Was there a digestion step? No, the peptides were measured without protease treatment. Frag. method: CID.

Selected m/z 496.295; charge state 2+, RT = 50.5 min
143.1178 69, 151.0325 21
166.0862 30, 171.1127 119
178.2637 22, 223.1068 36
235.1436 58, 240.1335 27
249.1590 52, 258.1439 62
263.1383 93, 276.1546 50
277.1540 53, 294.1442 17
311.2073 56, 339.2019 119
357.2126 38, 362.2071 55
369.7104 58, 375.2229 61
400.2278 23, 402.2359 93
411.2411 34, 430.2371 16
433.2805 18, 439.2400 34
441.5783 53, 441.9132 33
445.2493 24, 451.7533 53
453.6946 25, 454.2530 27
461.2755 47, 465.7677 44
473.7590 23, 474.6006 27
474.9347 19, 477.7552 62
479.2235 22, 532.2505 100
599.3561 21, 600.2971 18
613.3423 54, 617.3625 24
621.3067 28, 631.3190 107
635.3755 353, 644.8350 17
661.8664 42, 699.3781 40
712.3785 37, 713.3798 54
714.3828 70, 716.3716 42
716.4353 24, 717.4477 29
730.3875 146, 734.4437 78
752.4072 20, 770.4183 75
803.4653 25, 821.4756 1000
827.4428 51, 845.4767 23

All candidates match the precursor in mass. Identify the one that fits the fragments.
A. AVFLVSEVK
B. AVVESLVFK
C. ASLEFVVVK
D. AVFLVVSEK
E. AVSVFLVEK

AVSVFLVEK, listed as E.

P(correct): 99%
Identified fragments:
- a2, 143.1178
- b2, 171.1127
- b3-H2O, 240.1335
- b3, 258.1439
- y2, 276.1546
- b4-H2O, 339.2019
- b4, 357.2126
- y3, 375.2229
- y7-H2O^2+, 402.2359
- y7^2+, 411.2411
- b6-H2O, 599.3561
- b6, 617.3625
- y5, 635.3755
- b7, 716.4353
- y6, 734.4437
- y7-H2O, 803.4653
- y7, 821.4756
- b8, 845.4767